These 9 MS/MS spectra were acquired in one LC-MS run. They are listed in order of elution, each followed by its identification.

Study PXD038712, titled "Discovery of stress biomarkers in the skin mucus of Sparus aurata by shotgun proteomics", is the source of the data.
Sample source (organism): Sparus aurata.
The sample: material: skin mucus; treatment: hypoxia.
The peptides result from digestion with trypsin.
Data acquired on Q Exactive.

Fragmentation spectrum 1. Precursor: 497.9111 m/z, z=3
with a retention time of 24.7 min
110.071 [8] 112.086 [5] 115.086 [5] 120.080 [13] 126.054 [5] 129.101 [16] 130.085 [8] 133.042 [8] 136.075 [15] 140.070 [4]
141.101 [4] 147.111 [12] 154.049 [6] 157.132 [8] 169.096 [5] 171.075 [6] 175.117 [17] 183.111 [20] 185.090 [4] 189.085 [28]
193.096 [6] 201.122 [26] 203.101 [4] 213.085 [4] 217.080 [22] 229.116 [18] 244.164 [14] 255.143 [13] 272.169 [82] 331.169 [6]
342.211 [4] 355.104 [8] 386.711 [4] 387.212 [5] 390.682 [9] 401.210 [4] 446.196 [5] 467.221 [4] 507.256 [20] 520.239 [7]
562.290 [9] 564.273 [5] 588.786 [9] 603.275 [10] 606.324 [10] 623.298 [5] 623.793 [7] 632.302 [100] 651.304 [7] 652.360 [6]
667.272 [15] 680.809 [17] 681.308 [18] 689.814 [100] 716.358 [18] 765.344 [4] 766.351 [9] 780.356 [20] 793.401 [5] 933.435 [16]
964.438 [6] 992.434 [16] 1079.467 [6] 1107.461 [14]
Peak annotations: y1 (175.117) | y2 (272.169) | y3 (401.210) | y4 (564.273) | y5 (651.304) | y6 (765.344) | y8 (933.435) | y8++ (467.221) | y10++ (588.786) | y11++ (632.302) | y12++ (689.814) | b2 (229.116) | y2-NH3 (255.143) | y11-H2O++ (623.298) | y11-NH3++ (623.793) | y12-H2O++ (680.809) | y12-NH3++ (681.308) | a2 (201.122) | internal-PA-CO (141.101) | internal-PA (169.096) | internal-SSR (331.169) | internal-DSSR (446.196) | imm R-NH3 (112.086) | imm Y (136.075)
First choice: LDSSRPANSYEPR
ID confidence: 0.99
Share of listed intensity explained: 55%

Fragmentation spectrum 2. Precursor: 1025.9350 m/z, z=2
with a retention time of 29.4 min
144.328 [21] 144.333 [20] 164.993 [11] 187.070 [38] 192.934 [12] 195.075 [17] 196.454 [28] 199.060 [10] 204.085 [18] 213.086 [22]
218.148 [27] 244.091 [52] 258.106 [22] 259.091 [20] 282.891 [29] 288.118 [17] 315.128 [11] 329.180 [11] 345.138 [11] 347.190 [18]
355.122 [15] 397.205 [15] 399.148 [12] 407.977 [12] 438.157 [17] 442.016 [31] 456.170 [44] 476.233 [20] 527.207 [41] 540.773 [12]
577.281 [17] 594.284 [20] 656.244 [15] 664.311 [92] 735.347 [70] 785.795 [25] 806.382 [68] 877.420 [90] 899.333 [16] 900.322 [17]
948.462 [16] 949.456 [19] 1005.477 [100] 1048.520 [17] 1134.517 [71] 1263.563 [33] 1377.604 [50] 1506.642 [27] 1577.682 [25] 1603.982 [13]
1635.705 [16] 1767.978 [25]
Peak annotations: y2 (218.148) | y3 (347.190) | y4 (476.233) | y5 (577.281) | y6 (664.311) | y7 (735.347) | y8 (806.382) | y9 (877.420) | y10 (948.462) | y11 (1005.477) | y12 (1134.517) | y13 (1263.563) | y14 (1377.604) | y15 (1506.642) | y16 (1577.682) | b3 (288.118) | y3-H2O (329.180) | b2-H2O (213.086) | b4-H2O (399.148) | b5-H2O (456.170) | b6-H2O (527.207) | b7-H2O (656.244) | b9-H2O (899.333) | b9-NH3 (900.322) | internal-GE (187.070) | internal-EN (244.091) | internal-EGA (258.106) | internal-EE (259.091) | internal-AEN (315.128) | internal-TGEG (345.138)
First choice: ETGEGAENEEGAAAASTEEAK
ID confidence: 0.99
Share of listed intensity explained: 73%

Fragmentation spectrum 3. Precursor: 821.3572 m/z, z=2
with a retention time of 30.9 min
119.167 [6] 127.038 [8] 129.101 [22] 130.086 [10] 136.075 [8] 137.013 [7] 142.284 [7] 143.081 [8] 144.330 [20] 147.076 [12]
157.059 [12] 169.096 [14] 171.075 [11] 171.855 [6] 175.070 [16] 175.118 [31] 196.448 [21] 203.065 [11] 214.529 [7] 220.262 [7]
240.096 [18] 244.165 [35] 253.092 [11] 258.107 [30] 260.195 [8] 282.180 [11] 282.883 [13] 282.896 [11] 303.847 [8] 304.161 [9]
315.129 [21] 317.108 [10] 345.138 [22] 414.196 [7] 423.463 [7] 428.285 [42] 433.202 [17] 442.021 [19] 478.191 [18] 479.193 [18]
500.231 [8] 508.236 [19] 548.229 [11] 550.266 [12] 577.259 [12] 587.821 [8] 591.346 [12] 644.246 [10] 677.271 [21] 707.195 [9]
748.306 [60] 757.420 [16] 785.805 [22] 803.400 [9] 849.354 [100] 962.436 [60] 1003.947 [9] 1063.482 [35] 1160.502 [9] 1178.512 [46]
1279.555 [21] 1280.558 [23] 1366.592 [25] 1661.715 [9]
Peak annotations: y1 (175.118) | y2 (304.161) | y3 (433.202) | y4 (548.229) | y5 (677.271) | y6 (748.306) | y7 (849.354) | y8 (962.436) | y9 (1063.482) | y10 (1178.512) | y11 (1279.555) | y12 (1366.592) | b2 (175.070) | y10-H2O (1160.502) | b2-H2O (157.059) | b3-H2O (258.107) | b4-H2O (345.138) | a2 (147.076) | y11 13C (1280.558)
First choice: SSTSTDTLTAEDEER
ID confidence: 0.99
Share of listed intensity explained: 49%

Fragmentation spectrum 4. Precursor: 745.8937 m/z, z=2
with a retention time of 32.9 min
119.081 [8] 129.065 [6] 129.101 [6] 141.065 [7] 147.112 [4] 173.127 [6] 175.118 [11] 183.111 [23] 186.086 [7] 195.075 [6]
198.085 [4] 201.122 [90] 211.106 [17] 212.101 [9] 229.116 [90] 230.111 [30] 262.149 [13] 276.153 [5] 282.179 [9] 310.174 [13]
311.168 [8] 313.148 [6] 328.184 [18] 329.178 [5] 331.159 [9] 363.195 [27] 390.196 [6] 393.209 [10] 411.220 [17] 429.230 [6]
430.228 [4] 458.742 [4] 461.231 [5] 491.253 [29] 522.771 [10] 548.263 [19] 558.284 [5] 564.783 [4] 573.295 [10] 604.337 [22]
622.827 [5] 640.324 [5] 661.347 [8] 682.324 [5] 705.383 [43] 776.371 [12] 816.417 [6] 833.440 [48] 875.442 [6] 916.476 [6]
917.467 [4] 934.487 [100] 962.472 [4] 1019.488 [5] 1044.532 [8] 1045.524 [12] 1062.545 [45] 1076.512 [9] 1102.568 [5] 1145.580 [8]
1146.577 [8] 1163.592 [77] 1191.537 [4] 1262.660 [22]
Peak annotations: y1 (175.118) | y2 (262.149) | y3 (363.195) | y4 (491.253) | y5 (604.337) | y6 (705.383) | y7 (833.440) | y8 (934.487) | y9 (1062.545) | y10 (1163.592) | y11 (1262.660) | b2 (229.116) | b3 (328.184) | b4 (429.230) | y7-NH3 (816.417) | y8-H2O (916.476) | y8-NH3 (917.467) | y8-H2O++ (458.742) | y9-H2O (1044.532) | y9-NH3 (1045.524) | y9-H2O++ (522.771) | y10-H2O (1145.580) | y10-H2O++ (573.295) | y11-H2O++ (622.827) | b2-H2O (211.106) | b3-H2O (310.174) | b4-H2O (411.220) | b6-H2O (640.324) | a2 (201.122) | internal-TQ-H2O (212.101) | internal-TQ (230.111) | internal-VTQ-H2O (311.168) | internal-TQT-H2O (313.148) | internal-VTQ (329.178) | internal-TQT (331.159) | internal-VTQT (430.228) | y10-H2O 13C (1146.577)
First choice: EVVTQTQTLQTSR
ID confidence: 0.99
Share of listed intensity explained: 81%

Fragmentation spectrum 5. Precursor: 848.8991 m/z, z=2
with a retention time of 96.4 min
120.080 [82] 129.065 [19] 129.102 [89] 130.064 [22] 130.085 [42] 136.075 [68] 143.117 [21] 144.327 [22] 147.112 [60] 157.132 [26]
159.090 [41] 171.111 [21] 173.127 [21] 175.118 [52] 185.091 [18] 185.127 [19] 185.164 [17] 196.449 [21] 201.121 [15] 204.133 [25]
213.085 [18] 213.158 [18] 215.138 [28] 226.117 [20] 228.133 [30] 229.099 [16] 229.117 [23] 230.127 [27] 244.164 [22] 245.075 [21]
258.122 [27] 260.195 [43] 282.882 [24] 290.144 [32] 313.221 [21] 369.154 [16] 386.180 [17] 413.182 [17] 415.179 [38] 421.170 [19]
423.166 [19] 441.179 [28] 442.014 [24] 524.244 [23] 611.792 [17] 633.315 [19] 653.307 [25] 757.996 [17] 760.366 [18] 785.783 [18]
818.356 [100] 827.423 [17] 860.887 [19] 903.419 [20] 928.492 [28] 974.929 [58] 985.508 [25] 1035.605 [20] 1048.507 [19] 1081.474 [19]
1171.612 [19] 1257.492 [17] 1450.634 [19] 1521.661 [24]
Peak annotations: y1 (147.112) | y8 (818.356) | y11 (1257.492) | b2 (171.111) | b3 (228.133) | y1-H2O (129.102) | y1-NH3 (130.085) | a2 (143.117) | imm Y (136.075)
First choice: GLGLVYEM[+15.9949]GGEGDQQK
ID confidence: 0.90
Share of listed intensity explained: 25%

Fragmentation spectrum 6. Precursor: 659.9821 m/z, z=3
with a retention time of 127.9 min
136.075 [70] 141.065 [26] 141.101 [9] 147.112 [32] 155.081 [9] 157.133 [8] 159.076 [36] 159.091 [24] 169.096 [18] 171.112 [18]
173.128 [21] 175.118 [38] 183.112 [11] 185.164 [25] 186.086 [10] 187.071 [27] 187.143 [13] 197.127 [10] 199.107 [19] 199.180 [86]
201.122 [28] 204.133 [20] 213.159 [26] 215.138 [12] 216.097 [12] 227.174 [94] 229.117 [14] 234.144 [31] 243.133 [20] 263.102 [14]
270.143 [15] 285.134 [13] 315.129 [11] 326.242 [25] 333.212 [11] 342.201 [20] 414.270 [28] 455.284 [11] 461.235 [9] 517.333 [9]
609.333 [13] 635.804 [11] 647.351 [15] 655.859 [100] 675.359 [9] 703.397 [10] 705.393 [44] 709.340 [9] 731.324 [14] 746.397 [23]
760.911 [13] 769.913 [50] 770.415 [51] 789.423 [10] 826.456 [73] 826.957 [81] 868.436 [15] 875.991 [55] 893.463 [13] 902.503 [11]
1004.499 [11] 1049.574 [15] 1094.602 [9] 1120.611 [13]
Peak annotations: y1 (147.112) | y2 (234.144) | y3 (333.212) | y5 (517.333) | y7 (703.397) | y9 (1004.499) | y11++ (635.804) | y12++ (709.340) | b2 (187.071) | b3 (315.129) | y4-NH3++ (215.138) | a2 (159.076) | imm W (159.091)
First choice: GEQFVFHEDWGEALVSK
ID confidence: 0.90
Share of listed intensity explained: 15%

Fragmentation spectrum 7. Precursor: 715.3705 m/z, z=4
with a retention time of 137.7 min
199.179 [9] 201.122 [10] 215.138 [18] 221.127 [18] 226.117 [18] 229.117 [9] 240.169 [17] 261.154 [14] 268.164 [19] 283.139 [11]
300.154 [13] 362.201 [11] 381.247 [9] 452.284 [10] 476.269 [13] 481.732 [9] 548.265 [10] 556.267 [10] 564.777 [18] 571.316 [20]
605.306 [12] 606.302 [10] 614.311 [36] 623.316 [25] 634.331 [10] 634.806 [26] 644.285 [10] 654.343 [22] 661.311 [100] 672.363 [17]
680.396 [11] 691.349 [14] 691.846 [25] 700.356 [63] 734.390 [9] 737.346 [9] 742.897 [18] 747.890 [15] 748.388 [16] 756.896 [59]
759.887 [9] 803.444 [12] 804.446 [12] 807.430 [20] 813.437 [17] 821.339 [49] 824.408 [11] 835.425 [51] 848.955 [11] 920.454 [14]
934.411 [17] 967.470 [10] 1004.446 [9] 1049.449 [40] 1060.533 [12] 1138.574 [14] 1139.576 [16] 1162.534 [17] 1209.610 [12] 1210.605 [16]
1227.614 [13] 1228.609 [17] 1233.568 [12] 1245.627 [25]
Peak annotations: y2 (261.154) | y3 (362.201) | y6 (661.311) | y7 (821.339) | y9 (1049.449) | y10 (1162.534) | y11 (1233.568) | b13 (1245.627) | b13++ (623.316) | b15++ (700.356) | b16++ (756.896) | b17++ (813.437) | b18++ (848.955) | y6-NH3 (644.285) | b12-H2O++ (564.777) | b13-H2O (1227.614) | b13-NH3 (1228.609) | b13-H2O++ (614.311) | b15-H2O++ (691.349) | b15-NH3++ (691.846) | b16-H2O++ (747.890) | b16-NH3++ (748.388) | b23-NH3++ (1139.576) | internal-LD-CO (201.122) | internal-LD (229.117) | internal-PGI (268.164) | internal-ALD (300.154) | internal-PGIL (381.247) | internal-PGILA (452.284)
First choice: QVASHAGLHSASVPGILALDLC[+57.0215]PSDTNK
ID confidence: 0.90
Share of listed intensity explained: 57%

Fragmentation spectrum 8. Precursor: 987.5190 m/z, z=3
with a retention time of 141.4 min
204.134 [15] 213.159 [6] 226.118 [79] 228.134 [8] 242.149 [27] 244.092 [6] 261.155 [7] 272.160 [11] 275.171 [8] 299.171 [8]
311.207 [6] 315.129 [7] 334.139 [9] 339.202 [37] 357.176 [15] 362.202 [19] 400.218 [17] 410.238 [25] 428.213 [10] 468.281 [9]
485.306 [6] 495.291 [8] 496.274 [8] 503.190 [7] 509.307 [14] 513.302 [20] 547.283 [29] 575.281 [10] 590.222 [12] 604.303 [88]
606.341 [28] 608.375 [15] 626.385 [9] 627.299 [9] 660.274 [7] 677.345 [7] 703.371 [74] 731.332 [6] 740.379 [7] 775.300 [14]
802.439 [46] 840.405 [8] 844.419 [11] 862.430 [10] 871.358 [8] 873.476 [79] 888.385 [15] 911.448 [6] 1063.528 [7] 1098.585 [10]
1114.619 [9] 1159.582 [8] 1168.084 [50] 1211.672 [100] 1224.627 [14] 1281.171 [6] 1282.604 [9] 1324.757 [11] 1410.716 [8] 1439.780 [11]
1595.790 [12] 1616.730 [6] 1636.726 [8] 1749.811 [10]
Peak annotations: y6 (677.345) | y7 (840.405) | y8 (911.448) | y11 (1282.604) | y12 (1410.716) | y14 (1595.790) | y21++ (1168.084) | y22++ (1224.627) | y23++ (1281.171) | b3 (272.160) | b4 (400.218) | b5 (513.302) | b6 (626.385) | y21-NH3++ (1159.582) | b5-H2O (495.291) | b5-NH3 (496.274) | b6-H2O (608.375) | a5 (485.306)
First choice: TGLQLLPLSEEAINAKEELAYTEAQTK
ID confidence: 0.90
Share of listed intensity explained: 19%

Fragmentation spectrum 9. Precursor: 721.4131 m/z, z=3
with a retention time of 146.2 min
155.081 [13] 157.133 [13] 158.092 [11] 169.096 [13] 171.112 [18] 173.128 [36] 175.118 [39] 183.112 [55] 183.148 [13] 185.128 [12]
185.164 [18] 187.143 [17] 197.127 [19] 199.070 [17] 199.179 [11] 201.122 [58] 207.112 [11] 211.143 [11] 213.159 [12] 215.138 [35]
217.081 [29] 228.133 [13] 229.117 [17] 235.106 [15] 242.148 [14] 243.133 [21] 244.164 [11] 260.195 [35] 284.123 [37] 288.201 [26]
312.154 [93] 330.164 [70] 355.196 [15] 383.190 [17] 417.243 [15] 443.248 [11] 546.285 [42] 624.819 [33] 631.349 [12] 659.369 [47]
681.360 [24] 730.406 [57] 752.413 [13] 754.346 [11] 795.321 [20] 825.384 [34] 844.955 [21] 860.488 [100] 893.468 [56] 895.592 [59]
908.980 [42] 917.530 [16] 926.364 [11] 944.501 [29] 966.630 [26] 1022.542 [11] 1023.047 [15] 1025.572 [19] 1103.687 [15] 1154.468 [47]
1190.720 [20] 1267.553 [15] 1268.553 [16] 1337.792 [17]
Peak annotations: y2 (260.195) | y8 (895.592) | y9 (966.630) | y10 (1103.687) | y11 (1190.720) | y12 (1337.792) | y16++ (860.488) | b2 (201.122) | b3 (330.164) | b4 (443.248) | b2-H2O (183.112) | b3-H2O (312.154) | b17-H2O++ (893.468) | a2 (173.128) | internal-PAD (284.123) | internal-PADV (383.190)
First choice: LSELPADVFSHAPLVNLVLK
ID confidence: 0.90
Share of listed intensity explained: 42%